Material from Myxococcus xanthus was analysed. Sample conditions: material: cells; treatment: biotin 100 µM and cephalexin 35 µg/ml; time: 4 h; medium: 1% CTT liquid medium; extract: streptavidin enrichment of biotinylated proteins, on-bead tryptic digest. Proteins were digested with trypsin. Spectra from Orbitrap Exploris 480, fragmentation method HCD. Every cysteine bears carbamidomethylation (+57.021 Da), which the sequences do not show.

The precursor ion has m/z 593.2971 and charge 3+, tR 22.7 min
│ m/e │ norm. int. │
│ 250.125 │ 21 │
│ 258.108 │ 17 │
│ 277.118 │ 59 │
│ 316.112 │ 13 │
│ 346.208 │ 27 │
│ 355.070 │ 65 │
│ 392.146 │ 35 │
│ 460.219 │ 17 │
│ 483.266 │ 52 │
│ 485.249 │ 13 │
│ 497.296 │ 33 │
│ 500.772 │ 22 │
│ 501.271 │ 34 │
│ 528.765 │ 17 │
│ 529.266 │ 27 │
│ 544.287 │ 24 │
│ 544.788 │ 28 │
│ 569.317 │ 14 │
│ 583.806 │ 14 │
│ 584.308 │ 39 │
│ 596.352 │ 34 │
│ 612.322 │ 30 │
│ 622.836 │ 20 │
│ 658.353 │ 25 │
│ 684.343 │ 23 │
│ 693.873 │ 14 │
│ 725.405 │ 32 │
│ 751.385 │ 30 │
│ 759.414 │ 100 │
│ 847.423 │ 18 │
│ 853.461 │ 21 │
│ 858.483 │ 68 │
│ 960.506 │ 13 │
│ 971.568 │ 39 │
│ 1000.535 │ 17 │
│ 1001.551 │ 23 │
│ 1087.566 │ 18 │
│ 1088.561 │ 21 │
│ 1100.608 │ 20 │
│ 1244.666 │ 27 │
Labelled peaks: y6 759.414, y7 858.483, b2 277.118, y4 483.266, y8 971.568, b3 392.146, y5 596.352, y14++ 751.385, y11 1244.666, y3 346.208, y12++ 658.353, y9 1100.608, y11++ 622.836, int DAA 258.108, y13++ 693.873, int YLHA 485.249, int EDA 316.112
Candidate: FEDAAGSELVYLHAQK (secure, 99%)
Mods: none; Chemical formula: C80H120N20O26; Theoretical neutral mass: 1776.8683 Da; Intensity explained: 51%; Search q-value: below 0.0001; Order not shown by the fragments: F1-E2, G6-S7, A14-K16